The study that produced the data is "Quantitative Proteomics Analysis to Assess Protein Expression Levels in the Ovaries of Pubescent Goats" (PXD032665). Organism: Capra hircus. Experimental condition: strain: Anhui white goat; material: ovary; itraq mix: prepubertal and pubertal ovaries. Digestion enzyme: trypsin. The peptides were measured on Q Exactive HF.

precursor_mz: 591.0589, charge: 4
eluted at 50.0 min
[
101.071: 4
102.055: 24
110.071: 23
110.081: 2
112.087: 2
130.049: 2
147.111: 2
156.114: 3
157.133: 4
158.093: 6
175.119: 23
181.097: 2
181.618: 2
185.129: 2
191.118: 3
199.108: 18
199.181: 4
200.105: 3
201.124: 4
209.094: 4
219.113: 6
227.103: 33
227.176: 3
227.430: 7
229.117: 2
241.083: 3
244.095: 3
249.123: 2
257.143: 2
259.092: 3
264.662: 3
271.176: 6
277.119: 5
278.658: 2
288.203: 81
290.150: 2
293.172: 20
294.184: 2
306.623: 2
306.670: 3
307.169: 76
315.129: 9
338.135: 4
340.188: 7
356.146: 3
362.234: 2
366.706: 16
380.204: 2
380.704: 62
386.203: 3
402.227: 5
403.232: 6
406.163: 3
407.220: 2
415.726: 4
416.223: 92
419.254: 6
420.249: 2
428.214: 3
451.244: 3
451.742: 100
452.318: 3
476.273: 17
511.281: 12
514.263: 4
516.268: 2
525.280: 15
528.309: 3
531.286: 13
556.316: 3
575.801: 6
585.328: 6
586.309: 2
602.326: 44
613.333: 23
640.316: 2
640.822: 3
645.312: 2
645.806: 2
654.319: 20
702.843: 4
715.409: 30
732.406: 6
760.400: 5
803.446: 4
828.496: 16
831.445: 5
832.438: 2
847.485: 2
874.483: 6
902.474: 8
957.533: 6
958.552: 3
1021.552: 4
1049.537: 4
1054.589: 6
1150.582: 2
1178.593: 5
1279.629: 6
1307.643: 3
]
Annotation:
101.071  imm Q
102.055  imm E
110.071  imm H
112.087  imm R-NH3
157.133  internal LA-CO
158.093  y1-NH3
175.119  y1
185.129  internal LA
191.118  internal FA-CO
199.108  internal EP-CO
199.181  internal LL-CO
201.124  internal DI-CO
209.094  internal EP-H2O
219.113  internal FA
227.103  internal EP
227.176  internal LL
229.117  internal DI
241.083  internal EE-H2O
249.123  internal FE-CO
257.143  y4-H2O 2+
259.092  internal EE
271.176  y2-NH3
277.119  internal FE
288.203  y2
290.150  internal FAA
307.169  b3 2+
315.129  internal AQD
338.135  internal EEP-H2O
340.188  internal PEL
356.146  internal EEP
362.234  b1
380.704  b4 2+
386.203  y3-NH3
403.232  y3
406.163  internal FEE
407.220  b5-H2O 2+
416.223  b5 2+
419.254  b2
428.214  internal LAQD
451.742  b6 2+
514.263  y4-NH3
516.268  b7-H2O 2+
525.280  b7 2+
531.286  y4
602.326  y5
613.333  b3
645.312  b9-H2O 2+
654.319  b9 2+
702.843  b10 2+
715.409  y6
732.406  a4
760.400  b4
803.446  a5
828.496  y7
831.445  b5
874.483  a6
902.474  b6
957.533  y8
1021.552  a7
1049.537  b7
1054.589  y9
1178.593  b8
1279.629  a9
1307.643  b9
Best candidate: (+304.21)-GGH(+57.02)FAAFEEPELLAQDIR
Conf.: 70%
Alternative assignments: anything else 30%
Precursor neutral mass: 2360.206 Da